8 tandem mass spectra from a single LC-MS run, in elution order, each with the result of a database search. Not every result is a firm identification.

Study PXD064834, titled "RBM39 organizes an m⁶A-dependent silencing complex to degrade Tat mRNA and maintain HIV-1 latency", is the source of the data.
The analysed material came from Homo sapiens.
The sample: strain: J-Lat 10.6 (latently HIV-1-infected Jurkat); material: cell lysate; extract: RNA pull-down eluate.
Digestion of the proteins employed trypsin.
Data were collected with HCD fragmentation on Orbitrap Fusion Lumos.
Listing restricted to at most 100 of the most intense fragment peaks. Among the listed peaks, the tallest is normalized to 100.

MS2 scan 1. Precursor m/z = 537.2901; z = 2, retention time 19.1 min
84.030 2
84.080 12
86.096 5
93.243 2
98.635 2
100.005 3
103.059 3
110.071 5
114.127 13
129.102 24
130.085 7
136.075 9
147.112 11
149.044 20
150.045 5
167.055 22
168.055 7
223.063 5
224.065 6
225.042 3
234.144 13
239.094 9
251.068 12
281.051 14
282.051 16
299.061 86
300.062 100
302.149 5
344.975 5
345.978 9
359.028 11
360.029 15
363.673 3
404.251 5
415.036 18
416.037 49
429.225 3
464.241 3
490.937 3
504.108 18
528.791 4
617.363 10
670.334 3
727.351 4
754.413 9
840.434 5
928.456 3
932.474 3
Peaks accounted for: 84.080 Imm-K-NH3 | 86.096 Imm-L/I | 110.071 Imm-H | 129.102 a1 | 130.085 y1-NH3 | 136.075 Imm-Y | 147.112 y1 | 234.144 y2 | 302.149 b2-H2O | 404.251 y4 | 429.225 a3 | 464.241 b8^2 | 617.363 y6 | 670.334 b5 | 727.351 b6 | 754.413 y7 | 840.434 b7
Best match: K[Formyl]YHNVGLSK [doubtful]; else [Formyl]-KYHNVGLSK [doubtful]
Same sequence; the site is what is uncertain.
Precursor neutral mass: 1072.566 Da

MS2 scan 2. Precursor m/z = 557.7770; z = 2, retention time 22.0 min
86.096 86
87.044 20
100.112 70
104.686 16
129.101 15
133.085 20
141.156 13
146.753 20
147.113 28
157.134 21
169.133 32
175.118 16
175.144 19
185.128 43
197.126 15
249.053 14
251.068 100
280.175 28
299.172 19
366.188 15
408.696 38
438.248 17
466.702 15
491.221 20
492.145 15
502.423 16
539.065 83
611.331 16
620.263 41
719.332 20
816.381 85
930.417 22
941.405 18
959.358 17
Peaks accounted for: 86.096 Imm-L/I | 157.134 a2 | 175.118 y1 | 185.128 b2 | 299.172 b3 | 408.696 y8^2 | 491.221 y5 | 620.263 y6 | 719.332 y7 | 816.381 y8 | 930.417 y9
Best match: IANPVEGS[Formyl]SGR [tentative]; else IANPVEGSS[Formyl]GR [tentative]
Same sequence; the site is what is uncertain.
Source protein: Poly(rC)-binding protein 1 (PCBP1, Q15365) | Precursor neutral mass: 1113.539 Da

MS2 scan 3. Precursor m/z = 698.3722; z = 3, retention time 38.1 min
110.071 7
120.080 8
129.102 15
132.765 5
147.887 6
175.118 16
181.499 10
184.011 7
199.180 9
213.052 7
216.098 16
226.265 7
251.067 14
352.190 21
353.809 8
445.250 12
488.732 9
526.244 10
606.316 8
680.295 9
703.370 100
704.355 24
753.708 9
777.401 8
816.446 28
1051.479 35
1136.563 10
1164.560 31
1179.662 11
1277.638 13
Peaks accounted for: nothing assigned
Best match: unassigned
Precursor neutral mass: 2092.095 Da

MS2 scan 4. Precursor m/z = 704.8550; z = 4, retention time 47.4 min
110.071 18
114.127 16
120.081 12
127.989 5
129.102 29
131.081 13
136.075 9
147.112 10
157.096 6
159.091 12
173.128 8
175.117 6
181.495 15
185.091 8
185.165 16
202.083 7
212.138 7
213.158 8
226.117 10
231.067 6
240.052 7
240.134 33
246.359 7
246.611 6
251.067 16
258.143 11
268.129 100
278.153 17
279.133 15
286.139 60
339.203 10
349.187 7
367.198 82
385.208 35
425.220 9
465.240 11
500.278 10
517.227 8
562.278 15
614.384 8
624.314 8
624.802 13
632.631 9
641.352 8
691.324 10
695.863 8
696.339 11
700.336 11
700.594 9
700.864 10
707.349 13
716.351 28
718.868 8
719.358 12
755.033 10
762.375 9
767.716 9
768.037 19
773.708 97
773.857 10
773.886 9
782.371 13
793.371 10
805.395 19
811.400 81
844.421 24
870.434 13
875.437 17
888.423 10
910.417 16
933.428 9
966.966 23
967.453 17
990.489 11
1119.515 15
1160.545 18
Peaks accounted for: 110.071 Imm-H | 120.081 Imm-F | 129.102 y1-H2O | 147.112 y1 | 157.096 a2 | 185.091 b2 | 185.165 int(VI-CO) | 202.083 int(SN) | 213.158 int(VI) | 258.143 a3 | 268.129 b3-H2O | 278.153 y2 | 286.139 b3 | 367.198 b4-H2O | 385.208 b4 | 425.220 y3 | 562.278 y4 | 624.314 y10^2 | 691.324 y5 | 700.594 parent-NH3^4 | 707.349 y12-H2O^2 | 716.351 y12^2 | 773.708 y20^3 | 811.400 y21^3 | 844.421 y22^3 | 875.437 y7 | 910.417 y15^2 | 966.966 y16^2 | 990.489 y8 | 1119.515 y9
Best match: [Formyl]-VGTVIGSNKLEQMPSKEDAIEHFMK [fairly confident]
Formula: C122H198N32O40S2 | Theoretical neutral mass: 2815.3885 Da | Mass error: +0.9 ppm | Bonds covered: 16 of 24 | Source protein: Poly [ADP-ribose] polymerase 1 (PARP1, P09874) | Precursor neutral mass: 2815.391 Da

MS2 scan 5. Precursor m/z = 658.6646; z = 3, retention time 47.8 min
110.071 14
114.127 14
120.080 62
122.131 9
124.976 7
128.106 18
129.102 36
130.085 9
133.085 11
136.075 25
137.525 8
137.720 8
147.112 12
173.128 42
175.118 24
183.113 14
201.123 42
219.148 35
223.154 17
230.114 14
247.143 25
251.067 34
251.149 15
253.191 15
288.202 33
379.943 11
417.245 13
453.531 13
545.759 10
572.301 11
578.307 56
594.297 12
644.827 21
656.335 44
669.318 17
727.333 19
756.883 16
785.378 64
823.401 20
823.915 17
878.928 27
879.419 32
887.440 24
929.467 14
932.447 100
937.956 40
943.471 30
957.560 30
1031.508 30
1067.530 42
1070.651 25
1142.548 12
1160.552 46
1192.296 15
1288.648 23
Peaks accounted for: 120.080 Imm-F | 173.128 a2 | 175.118 y1 | 183.113 b2-H2O | 201.123 b2 | 219.148 int(VF-CO) | 230.114 int(TQ) | 247.143 int(VF) | 288.202 y2 | 417.245 y3 | 644.827 y11^2 | 656.335 y6 | 756.883 y13-H2O^2 | 785.378 y7 | 823.401 y14^2 | 878.928 y15-NH3^2 | 887.440 y15^2 | 932.447 y8 | 937.956 y16^2 | 943.471 b8 | 1031.508 y9 | 1142.548 y10-H2O | 1160.552 y10 | 1288.648 y11
Best match: VTQDELKEVFED[Dehydrated]AAEIR [fairly confident]
Formula: C86H136N22O31 | Theoretical neutral mass: 1972.9742 Da | Mass error: -1.1 ppm | Bonds covered: 12 of 16 | Source protein: Nucleolin (NCL, P19338) | Precursor neutral mass: 1972.972 Da

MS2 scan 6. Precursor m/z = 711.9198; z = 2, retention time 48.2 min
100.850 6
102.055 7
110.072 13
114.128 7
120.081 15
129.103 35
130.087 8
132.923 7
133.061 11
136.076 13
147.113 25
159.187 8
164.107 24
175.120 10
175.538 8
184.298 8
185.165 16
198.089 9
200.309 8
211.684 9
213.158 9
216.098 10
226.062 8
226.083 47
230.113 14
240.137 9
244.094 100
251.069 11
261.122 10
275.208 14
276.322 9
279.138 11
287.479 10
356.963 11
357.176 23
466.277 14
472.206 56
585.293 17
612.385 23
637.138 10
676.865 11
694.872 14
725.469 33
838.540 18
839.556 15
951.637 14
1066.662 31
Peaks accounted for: 110.072 Imm-H | 129.103 y1-H2O | 130.087 y1-NH3 | 147.113 y1 | 216.098 a2 | 226.083 b2-H2O | 244.094 b2 | 275.208 y2 | 357.176 b3 | 466.277 int(HSLK) | 472.206 b4 | 585.293 b5 | 612.385 y5 | 725.469 y6 | 951.637 y8 | 1066.662 y9
Best match: [Formyl]-SQLDIIIHSLKK [fairly confident]
Formula: C64H111N17O19 | Theoretical neutral mass: 1421.8242 Da | Mass error: +0.6 ppm | Bonds covered: 8 of 11 | Source protein: X-ray repair cross-complementing protein 5 (XRCC5, P13010) | Precursor neutral mass: 1421.825 Da

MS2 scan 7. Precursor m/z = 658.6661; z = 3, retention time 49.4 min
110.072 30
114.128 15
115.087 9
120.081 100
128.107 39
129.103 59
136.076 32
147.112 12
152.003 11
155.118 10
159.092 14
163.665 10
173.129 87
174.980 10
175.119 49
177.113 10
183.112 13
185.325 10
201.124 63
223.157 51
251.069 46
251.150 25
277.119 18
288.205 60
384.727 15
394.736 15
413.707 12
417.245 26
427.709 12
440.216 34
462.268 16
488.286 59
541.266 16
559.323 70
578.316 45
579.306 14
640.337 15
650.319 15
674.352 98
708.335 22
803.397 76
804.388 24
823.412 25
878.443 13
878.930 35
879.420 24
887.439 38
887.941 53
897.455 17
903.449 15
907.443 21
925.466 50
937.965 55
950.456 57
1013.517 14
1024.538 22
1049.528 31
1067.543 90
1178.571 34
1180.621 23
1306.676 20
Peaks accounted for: 120.081 Imm-F | 173.129 a2 | 175.119 y1 | 183.112 b2-H2O | 201.124 b2 | 277.119 int(FE) | 288.205 y2 | 417.245 y3 | 488.286 y4 | 559.323 y5 | 650.319 b6-H2O | 674.352 y6 | 708.335 b12^2 | 803.397 y7 | 823.412 y14^2 | 878.443 y15-H2O^2 | 878.930 y15-NH3^2 | 887.439 y15^2 | 887.941 y15^2+i | 907.443 b8-H2O | 925.466 b8 | 937.965 y16^2 | 950.456 y8 | 1024.538 b9 | 1049.528 y9 | 1178.571 y10 | 1306.676 y11
Best match: VTQD[Dehydrated]ELKEVFEDAAEIR [leaning]; else VTQDE[Dehydrated]LKEVFEDAAEIR [doubtful]
Same sequence; the site is what is uncertain.
Source protein: Nucleolin (NCL, P19338) | Precursor neutral mass: 1972.976 Da

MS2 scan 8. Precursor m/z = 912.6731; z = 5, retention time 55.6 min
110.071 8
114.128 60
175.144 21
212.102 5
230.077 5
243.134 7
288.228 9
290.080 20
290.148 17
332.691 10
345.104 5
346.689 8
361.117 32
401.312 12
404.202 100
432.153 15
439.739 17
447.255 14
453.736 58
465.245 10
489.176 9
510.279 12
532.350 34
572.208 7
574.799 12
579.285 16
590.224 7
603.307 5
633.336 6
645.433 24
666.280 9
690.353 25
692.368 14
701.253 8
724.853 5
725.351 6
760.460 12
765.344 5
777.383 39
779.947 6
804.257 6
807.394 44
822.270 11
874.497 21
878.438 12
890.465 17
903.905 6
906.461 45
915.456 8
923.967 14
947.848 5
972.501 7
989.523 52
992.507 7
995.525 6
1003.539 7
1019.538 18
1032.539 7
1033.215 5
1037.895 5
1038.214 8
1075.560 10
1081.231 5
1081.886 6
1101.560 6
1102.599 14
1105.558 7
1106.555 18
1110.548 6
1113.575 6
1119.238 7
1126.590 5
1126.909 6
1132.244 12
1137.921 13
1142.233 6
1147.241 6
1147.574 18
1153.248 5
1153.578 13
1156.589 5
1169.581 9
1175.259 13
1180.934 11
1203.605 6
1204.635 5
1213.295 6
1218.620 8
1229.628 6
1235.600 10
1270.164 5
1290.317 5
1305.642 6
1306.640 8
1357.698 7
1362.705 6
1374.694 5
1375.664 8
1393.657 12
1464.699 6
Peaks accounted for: 110.071 Imm-H | 114.128 a1 | 175.144 y1 | 212.102 int(PN) | 230.077 int(DN) | 243.134 int(LE) | 288.228 y2 | 290.148 b5^2 | 345.104 int(DND) | 346.689 b6^2 | 401.312 y3 | 404.202 b7^2 | 453.736 b8^2 | 465.245 b4 | 510.279 b9^2 | 532.350 y4 | 574.799 b10^2 | 579.285 b5 | 603.307 b11^2 | 645.433 y5 | 692.368 b6 | 724.853 b13^2 | 725.351 b13^2+i | 760.460 y6 | 807.394 b7 | 874.497 y7 | 906.461 b8 | 915.456 y16-NH3^2 | 923.967 y16^2 | 972.501 y8-NH3 | 989.523 y8 | 992.507 y17^2 | 1019.538 b9 | 1037.895 y27^3 | 1102.599 y9 | 1137.921 y30^3 | 1147.574 y20-NH3^2 | 1153.248 b31^3 | 1153.578 b31^3+i | 1180.934 y31^3 | 1218.620 y32^3 | 1229.628 b22-NH3^2 | 1305.642 b35^3 | 1357.698 y12-NH3
Best match: [Dimethyl]-LGEHNIDVLEGNEQFINAAK[Dimethyl]IITHPNFNGNTLDNDIMLIK[Dimethyl] [fairly confident]
Formula: C203H324N54O63S | Theoretical neutral mass: 4558.3530 Da | Mass error: -5.2 ppm | Bonds covered: 20 of 39 | Source protein: Trypsin (P00761) | Precursor neutral mass: 4558.329 Da